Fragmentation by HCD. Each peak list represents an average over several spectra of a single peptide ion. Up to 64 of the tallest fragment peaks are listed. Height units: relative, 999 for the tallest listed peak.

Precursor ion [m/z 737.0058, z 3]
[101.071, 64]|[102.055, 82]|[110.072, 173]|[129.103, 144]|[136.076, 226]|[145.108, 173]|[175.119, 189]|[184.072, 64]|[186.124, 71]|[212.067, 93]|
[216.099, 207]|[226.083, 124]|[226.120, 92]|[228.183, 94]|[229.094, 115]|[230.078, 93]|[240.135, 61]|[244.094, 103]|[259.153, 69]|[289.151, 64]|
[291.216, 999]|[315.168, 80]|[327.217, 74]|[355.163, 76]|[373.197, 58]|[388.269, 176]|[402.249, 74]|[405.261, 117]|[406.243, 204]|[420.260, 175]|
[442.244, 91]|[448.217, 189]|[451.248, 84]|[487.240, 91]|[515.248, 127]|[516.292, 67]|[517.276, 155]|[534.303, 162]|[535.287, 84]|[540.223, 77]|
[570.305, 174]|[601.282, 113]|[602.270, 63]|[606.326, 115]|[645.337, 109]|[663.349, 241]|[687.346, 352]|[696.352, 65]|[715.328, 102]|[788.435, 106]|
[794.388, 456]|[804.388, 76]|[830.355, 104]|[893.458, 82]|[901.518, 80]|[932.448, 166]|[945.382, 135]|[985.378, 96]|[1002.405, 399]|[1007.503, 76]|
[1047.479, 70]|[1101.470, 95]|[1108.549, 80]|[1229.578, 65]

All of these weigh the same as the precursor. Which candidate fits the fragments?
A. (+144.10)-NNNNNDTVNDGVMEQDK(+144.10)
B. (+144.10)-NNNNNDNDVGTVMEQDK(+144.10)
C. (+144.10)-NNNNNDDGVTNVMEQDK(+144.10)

Pick C, (+144.10)-NNNNNDDGVTNVMEQDK(+144.10). In terms of matched b and y ions, the counts are 12 for A, 12 for B and 17 for C.

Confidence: firm, 99%
Annotation:
291.216: y1
406.243: y2
534.303: y3
663.349: y4
794.388: y5
893.458: y6
1007.503: y7
1108.549: y8
259.153: b1
373.197: b2
487.240: b3
601.282: b4
715.328: b5
830.355: b6
945.382: b7
1002.405: b8
1101.470: b9
516.292: y3-H2O
517.276: y3-NH3
645.337: y4-H2O
985.378: b8-NH3
216.099: int TN
229.094: int NN
230.078: int ND
244.094: int QD
315.168: int VTN
101.071: imm(Q)
102.055: imm(E)
145.108: tag ion